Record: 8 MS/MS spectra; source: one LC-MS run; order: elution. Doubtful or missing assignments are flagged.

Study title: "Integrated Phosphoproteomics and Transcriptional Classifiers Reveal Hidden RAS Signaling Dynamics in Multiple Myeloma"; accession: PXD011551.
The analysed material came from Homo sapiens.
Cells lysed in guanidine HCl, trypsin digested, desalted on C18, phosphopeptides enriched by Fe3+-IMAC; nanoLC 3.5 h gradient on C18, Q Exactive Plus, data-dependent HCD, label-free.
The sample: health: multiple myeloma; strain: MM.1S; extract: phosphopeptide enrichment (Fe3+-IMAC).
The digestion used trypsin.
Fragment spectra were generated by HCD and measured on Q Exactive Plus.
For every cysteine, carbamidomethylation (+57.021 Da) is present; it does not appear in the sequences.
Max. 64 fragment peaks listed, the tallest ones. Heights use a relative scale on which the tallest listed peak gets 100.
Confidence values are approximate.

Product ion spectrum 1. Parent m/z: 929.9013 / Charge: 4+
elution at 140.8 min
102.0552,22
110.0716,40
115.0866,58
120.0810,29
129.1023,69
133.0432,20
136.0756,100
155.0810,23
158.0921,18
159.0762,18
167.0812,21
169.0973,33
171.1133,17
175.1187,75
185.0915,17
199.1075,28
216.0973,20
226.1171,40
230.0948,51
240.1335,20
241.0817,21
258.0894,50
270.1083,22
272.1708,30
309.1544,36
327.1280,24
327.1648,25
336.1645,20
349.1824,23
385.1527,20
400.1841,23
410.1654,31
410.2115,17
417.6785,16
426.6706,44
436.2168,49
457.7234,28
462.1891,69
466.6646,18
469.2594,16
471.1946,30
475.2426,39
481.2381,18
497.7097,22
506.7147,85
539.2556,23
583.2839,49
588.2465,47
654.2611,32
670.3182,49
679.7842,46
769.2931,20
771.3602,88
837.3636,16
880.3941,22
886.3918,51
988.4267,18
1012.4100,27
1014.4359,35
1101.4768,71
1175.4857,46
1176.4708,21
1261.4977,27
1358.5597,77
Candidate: RRS(ph)SSDTAAYPAGTTAVGTPGN(deam)GTPCSQDTSFSSSR with an M+1 precursor
Reliability: likely, 80%
Neutral mass: 3715.576 Da (M+1 peak)
What each peak is: {"120.0810": "Imm-F", "133.0432": "Imm-C(cam)", "136.0756": "Imm-Y", "155.0810": "int(PG)", "158.0921": "y1-NH3", "159.0762": "int(GT)", "169.0973": "int(PA)", "171.1133": "int(AV)", "175.1187": "y1", "199.1075": "int(TP)", "216.0973": "int(SQ)", "226.1171": "int(PAG)", "230.0948": "int(PC-CO)", "258.0894": "int(PC)", "270.1083": "int(PGN(deam))", "327.1280": "int(PGN(deam)G)", "327.1648": "int(PAGT)", "336.1645": "b6-H3PO4^2+", "349.1824": "y3", "385.1527": "b6^2+", "426.6706": "b7-H2O^2+", "436.2168": "y4", "457.7234": "b9-H3PO4^2+", "462.1891": "b3-H2O", "469.2594": "b4-H3PO4", "471.1946": "b8^2+", "497.7097": "b9-H2O^2+", "506.7147": "b9^2+", "539.2556": "b10-H3PO4^2+", "583.2839": "y5", "588.2465": "b10^2+", "654.2611": "b5", "670.3182": "y6", "679.7842": "y12^2+", "769.2931": "b6", "771.3602": "y7", "837.3636": "b16^2+", "886.3918": "y8", "1012.4100": "b9", "1014.4359": "y9", "1101.4768": "y10", "1175.4857": "b10", "1261.4977": "y11", "1358.5597": "y12"}

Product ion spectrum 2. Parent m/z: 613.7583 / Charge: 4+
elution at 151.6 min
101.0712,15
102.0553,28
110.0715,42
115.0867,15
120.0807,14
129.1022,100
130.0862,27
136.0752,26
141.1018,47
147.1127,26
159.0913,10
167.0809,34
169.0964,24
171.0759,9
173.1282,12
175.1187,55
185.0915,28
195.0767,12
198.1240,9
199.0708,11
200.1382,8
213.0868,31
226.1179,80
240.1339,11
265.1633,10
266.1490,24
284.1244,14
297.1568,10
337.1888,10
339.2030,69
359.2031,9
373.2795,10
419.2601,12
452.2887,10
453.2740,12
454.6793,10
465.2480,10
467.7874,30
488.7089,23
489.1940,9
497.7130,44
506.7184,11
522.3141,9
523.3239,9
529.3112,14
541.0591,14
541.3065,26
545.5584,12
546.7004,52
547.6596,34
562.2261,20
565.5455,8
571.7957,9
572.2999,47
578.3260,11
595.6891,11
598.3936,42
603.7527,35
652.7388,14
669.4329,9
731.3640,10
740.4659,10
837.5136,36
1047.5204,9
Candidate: KRES(ph)ES(ph)ES(ph)DETPPAAPQLIK
Reliability: toss-up, 60%
Next best: KRES(ph)ES(ph)ESDET(ph)PPAAPQLIK (long shot, 15%)
The fragments leave the site open.
Neutral mass: 2451.004 Da
What each peak is (top candidate): {"101.0712": "Imm-Q", "102.0553": "Imm-E", "129.1022": "y1-H2O", "130.0862": "y1-NH3", "147.1127": "y1", "373.2795": "y3", "419.2601": "y8^2+", "454.6793": "b7-H3PO4^2+", "467.7874": "y9^2+", "595.6891": "b9-H3PO4^2+", "598.3936": "y5", "669.4329": "y6", "740.4659": "y7", "837.5136": "y8"}

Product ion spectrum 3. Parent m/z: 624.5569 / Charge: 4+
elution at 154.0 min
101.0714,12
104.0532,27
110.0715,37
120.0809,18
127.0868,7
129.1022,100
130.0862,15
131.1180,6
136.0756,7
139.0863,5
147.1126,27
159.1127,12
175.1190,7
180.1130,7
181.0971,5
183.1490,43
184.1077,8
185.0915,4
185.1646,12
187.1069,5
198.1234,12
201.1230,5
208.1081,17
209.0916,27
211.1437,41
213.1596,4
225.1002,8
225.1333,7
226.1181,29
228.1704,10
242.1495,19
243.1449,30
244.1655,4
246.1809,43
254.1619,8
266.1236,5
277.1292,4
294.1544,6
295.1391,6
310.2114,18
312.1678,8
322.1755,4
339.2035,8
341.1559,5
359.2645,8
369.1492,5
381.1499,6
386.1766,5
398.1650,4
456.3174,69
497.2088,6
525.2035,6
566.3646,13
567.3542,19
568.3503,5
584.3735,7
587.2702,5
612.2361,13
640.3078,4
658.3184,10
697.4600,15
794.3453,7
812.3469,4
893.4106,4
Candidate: NKS(ph)TSSAMSGSHQDLSVIQPIVK with an M+1 precursor
Reliability: long shot, 30%
Next best: NKSTSS(ph)AMSGSHQDLSVIQPIVK with an M+1 precursor (long shot, 20%); NKSTS(ph)SAMSGSHQDLSVIQPIVK with an M+1 precursor (long shot, 15%); NKSTSSAMSGSHQDLS(ph)VIQPIVK with an M+1 precursor (long shot, 10%)
The fragments leave the site open.
Neutral mass: 2494.198 Da (M+1 peak)
What each peak is (top candidate): {"101.0714": "Imm-Q", "104.0532": "Imm-M", "110.0715": "Imm-H", "129.1022": "y1-H2O", "130.0862": "y1-NH3", "147.1126": "y1", "225.1333": "b2-H2O", "226.1181": "b2-NH3", "228.1704": "y2-H2O", "243.1449": "b2", "246.1809": "y2", "310.2114": "int(PIV)", "312.1678": "b3-H3PO4", "339.2035": "int(IQP)", "359.2645": "y3", "369.1492": "int(SGSH)", "381.1499": "int(HQD)", "456.3174": "y4", "567.3542": "y5-NH3", "584.3735": "y5", "658.3184": "b7-H3PO4", "697.4600": "y6"}

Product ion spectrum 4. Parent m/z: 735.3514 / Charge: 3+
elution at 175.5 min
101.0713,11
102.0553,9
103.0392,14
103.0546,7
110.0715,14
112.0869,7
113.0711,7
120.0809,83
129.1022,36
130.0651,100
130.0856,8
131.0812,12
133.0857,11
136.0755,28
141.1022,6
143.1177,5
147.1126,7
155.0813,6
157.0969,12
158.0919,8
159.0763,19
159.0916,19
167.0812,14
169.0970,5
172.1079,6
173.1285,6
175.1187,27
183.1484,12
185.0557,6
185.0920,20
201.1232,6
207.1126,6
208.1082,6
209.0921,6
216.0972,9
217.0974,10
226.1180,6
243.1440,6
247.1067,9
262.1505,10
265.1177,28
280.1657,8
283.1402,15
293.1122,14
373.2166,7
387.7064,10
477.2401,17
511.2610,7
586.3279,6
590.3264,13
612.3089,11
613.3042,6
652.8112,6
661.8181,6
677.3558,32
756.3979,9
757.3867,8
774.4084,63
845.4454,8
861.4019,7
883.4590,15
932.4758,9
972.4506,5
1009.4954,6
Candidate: TGLSARLS(ph)N(deam)GSFSAPSLTNSR
Reliability: very likely, 90%
Precursor mass error: +2.4 ppm; Intensity explained: 40%; Neutral mass: 2203.032 Da
What each peak is: {"112.0869": "Imm-R-NH3", "120.0809": "Imm-F", "131.0812": "a2", "158.0919": "y1-NH3", "159.0763": "b2", "175.1187": "y1", "262.1505": "y2", "387.7064": "y7^2+", "477.2401": "y4", "586.3279": "b6", "590.3264": "y5", "612.3089": "y12^2+", "677.3558": "y6", "756.3979": "y7-H2O", "757.3867": "y7-NH3", "774.4084": "y7", "845.4454": "y8", "883.4590": "b9-H3PO4", "932.4758": "y9"}

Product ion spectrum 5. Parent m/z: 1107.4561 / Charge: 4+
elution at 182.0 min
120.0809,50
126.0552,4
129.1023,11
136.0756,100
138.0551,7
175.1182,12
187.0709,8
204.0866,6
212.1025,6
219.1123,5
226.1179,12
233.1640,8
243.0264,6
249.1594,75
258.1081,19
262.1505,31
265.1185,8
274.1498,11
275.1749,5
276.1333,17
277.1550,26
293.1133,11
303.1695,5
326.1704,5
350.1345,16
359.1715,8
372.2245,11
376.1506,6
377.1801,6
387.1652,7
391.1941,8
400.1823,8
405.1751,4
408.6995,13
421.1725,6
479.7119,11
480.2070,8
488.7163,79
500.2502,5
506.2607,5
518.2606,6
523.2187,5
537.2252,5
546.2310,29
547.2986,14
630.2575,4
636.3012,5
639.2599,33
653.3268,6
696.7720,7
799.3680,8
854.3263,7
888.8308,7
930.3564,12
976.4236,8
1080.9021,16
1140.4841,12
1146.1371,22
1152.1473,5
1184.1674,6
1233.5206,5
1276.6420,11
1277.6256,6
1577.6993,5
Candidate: LYEGAFLPS(ph)SQWPRPKPDGEDTS(ph)GEEDADDCPGDRESR with an M+1 precursor
Reliability: toss-up, 40%
Next best: LYEGAFLPSS(ph)QWPRPKPDGEDTS(ph)GEEDADDCPGDRESR with an M+1 precursor (long shot, 25%); LYEGAFLPS(ph)S(ph)QWPRPKPDGEDTSGEEDADDCPGDRESR with an M+1 precursor (long shot, 10%); LYEGAFLPSSQWPRPKPDGEDT(ph)S(ph)GEEDADDCPGDRESR with an M+1 precursor (long shot, 5%)
The fragments leave the site open.
Neutral mass: 4425.795 Da (M+1 peak)
What each peak is (top candidate): {"120.0809": "Imm-F", "136.0756": "Imm-Y", "175.1182": "y1", "187.0709": "int(EG)", "219.1123": "int(AF)", "249.1594": "a2", "258.1081": "int(EGA)", "262.1505": "y2", "265.1185": "int(YE-CO)", "274.1498": "y4^2+", "276.1333": "int(GAF)", "277.1550": "b2", "293.1133": "int(YE)", "350.1345": "int(YEG)", "391.1941": "y3", "400.1823": "y7-NH3^2+", "405.1751": "int(EGAF)", "408.6995": "y7^2+", "421.1725": "int(YEGA)", "479.7119": "y8-H2O^2+", "480.2070": "y8-NH3^2+", "488.7163": "y8^2+", "537.2252": "y9-H2O^2+", "546.2310": "y9^2+", "547.2986": "y4", "630.2575": "y11-H2O^2+", "639.2599": "y11^2+", "696.7720": "y12^2+", "799.3680": "y7-NH3", "854.3263": "y15^2+", "888.8308": "y16-H3PO4^2+", "976.4236": "y8"}

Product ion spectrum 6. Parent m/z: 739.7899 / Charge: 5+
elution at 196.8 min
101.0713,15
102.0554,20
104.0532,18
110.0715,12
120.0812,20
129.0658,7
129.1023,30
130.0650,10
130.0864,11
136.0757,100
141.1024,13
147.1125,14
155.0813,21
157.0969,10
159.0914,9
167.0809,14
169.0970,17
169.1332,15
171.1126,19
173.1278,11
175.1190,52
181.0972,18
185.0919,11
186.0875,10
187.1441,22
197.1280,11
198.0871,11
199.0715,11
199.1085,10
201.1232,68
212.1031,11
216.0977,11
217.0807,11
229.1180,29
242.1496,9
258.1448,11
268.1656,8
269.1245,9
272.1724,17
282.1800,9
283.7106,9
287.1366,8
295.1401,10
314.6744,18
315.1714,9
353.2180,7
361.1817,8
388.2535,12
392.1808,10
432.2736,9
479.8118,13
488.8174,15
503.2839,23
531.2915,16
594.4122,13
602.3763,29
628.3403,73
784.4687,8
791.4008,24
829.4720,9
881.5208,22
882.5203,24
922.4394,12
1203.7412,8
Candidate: RKPVLPALTINPTIAEGPS(ph)PTSEGASEANLVDLQK with an M+1 precursor
Reliability: long shot, 35%
Next best: RKPVLPALTINPTIAEGPSPTSEGAS(ph)EANLVDLQK with an M+1 precursor (long shot, 10%); RKPVLPALTINPTIAEGPSPTS(ph)EGASEANLVDLQK with an M+1 precursor (long shot, 5%); RKPVLPALTINPT(ph)IAEGPSPTSEGASEANLVDLQK with an M+1 precursor (long shot, 5%)
The fragments leave the site open.
Neutral mass: 3693.913 Da (M+1 peak)
What each peak is (top candidate): {"101.0713": "Imm-Q", "102.0554": "Imm-E", "129.1023": "y1-H2O", "130.0864": "y1-NH3", "147.1125": "y1", "258.1448": "y2-NH3", "388.2535": "y3", "479.8118": "b9-H2O^2+", "488.8174": "b9^2+", "503.2839": "y4", "594.4122": "b5", "602.3763": "b11^2+", "829.4720": "y7", "882.5203": "y8-H2O", "1203.7412": "b11"}

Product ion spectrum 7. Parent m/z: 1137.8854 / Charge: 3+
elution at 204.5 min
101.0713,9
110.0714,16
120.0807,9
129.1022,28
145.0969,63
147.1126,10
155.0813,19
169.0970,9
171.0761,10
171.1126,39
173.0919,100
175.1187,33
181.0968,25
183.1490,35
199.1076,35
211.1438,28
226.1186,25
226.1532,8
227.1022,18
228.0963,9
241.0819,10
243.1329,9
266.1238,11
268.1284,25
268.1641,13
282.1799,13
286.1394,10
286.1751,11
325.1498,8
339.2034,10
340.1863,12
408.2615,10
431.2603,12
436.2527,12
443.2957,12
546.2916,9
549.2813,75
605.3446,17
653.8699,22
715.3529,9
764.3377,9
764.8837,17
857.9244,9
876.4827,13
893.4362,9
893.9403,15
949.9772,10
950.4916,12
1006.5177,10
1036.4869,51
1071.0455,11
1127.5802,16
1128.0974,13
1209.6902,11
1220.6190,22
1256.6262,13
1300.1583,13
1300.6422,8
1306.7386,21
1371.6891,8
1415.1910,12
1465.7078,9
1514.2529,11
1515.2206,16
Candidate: TALPTSGSSAGELELLAGEVPARS(ph)PGAFDMSGVR with an M+1 precursor
Reliability: near certain, 99%
Intensity explained: 69%; Neutral mass: 3410.634 Da (M+1 peak)
What each peak is: {"120.0807": "Imm-F", "145.0969": "a2", "155.0813": "b2-H2O", "169.0970": "int(PA)", "171.1126": "int(PT-CO)", "173.0919": "b2", "175.1187": "y1", "181.0968": "int(PT-H2O)", "183.1490": "int(LP-CO)", "199.1076": "int(PT)", "211.1438": "int(LP)", "226.1186": "int(PGA)", "243.1329": "int(EL)", "268.1284": "int(PTS-H2O)", "268.1641": "b3-H2O", "282.1799": "int(ALP)", "286.1394": "int(PTS)", "286.1751": "b3", "549.2813": "y5", "715.3529": "b8", "764.3377": "y14^2+", "764.8837": "y15-H3PO4^2+", "857.9244": "y17-H3PO4^2+", "893.4362": "y18-H3PO4^2+", "893.9403": "y18-H3PO4^2+ 13C", "949.9772": "y19-H3PO4^2+", "1006.5177": "y20-H3PO4^2+", "1036.4869": "y10", "1071.0455": "y21-H3PO4^2+", "1127.5802": "y22-H3PO4^2+", "1220.6190": "y24-H3PO4^2+", "1300.6422": "b27^2+", "1371.6891": "y28-H3PO4^2+", "1415.1910": "y29-H3PO4^2+", "1465.7078": "y30-H3PO4^2+", "1514.2529": "y31-H3PO4^2+"}

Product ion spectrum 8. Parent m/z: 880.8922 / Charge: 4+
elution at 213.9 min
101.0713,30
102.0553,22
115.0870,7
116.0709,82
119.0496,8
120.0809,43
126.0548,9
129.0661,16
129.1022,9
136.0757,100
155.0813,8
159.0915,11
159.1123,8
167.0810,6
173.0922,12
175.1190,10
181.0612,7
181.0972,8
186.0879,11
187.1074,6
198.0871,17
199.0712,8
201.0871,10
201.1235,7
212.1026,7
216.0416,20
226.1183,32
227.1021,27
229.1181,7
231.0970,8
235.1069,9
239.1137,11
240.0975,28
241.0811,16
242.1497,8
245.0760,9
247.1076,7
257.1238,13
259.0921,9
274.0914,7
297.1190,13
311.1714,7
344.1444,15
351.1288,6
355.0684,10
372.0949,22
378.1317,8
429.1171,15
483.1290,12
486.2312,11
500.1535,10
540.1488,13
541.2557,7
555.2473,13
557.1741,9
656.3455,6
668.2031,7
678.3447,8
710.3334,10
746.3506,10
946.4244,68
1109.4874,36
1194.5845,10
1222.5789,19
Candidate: AEERPTFDYLQS(ph)VLDDFYTATEGQYQQQP with an M+1 precursor
Reliability: likely, 65%
Next best: AEERPTFDYLQSVLDDFY(ph)TATEGQYQQQP with an M+1 precursor (long shot, 5%); AEERPTFDYLQSVLDDFYTAT(ph)EGQYQQQP with an M+1 precursor (long shot, 5%); AEERPTFDYLQSVLDDFYT(ph)ATEGQYQQQP with an M+1 precursor (long shot, 5%)
The fragments leave the site open.
Neutral mass: 3519.540 Da (M+1 peak)
What each peak is (top candidate): {"101.0713": "Imm-Q", "102.0553": "Imm-E", "116.0709": "y1", "120.0809": "Imm-F", "136.0757": "Imm-Y", "173.0922": "a2", "186.0879": "int(GQ)", "201.0871": "b2", "201.1235": "int(LD-CO)", "226.1183": "y2-H2O", "227.1021": "y2-NH3", "229.1181": "int(LD)", "231.0970": "int(TE)", "235.1069": "b4-NH3^2+", "241.0811": "int(EE-H2O)", "242.1497": "int(LQ)", "257.1238": "int(QQ)", "259.0921": "int(EE)", "344.1444": "int(LDD)", "378.1317": "int(DDF)", "486.2312": "b4", "555.2473": "b9^2+", "710.3334": "b12-H3PO4^2+", "946.4244": "b8", "1109.4874": "b9", "1194.5845": "a10", "1222.5789": "b10"}